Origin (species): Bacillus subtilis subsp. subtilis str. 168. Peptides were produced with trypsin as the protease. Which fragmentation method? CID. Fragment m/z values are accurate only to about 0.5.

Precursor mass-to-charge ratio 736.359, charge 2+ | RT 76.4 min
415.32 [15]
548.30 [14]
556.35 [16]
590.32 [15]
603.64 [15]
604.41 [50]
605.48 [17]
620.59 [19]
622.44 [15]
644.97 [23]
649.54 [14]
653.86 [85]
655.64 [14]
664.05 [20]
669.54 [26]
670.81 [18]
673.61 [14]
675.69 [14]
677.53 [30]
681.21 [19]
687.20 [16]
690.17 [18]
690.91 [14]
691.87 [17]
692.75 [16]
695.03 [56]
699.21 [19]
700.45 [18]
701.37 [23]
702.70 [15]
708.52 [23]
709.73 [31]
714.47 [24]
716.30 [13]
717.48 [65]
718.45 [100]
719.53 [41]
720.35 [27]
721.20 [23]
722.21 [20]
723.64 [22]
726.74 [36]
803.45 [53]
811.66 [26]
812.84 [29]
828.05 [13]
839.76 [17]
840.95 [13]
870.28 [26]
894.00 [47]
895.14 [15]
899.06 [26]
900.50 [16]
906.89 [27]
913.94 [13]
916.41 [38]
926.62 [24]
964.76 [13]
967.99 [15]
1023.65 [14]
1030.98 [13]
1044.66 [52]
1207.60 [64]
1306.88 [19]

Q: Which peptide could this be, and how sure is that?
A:
1. EGFDPSGLIQYVF - firm

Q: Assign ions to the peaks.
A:
556.35 → y4
669.54 → y5
690.17 → b7
803.45 → b8
916.41 → b9
926.62 → y8
1023.65 → y9
1044.66 → b10
1207.60 → b11
1306.88 → b12

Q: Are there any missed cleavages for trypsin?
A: Zero missed sites.

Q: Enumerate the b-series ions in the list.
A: b7, b8, b9, b10, b11 and b12.

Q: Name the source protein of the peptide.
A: Gamma-DL-glutamyl hydrolase (pgdS, P96740), residues 60 to 72.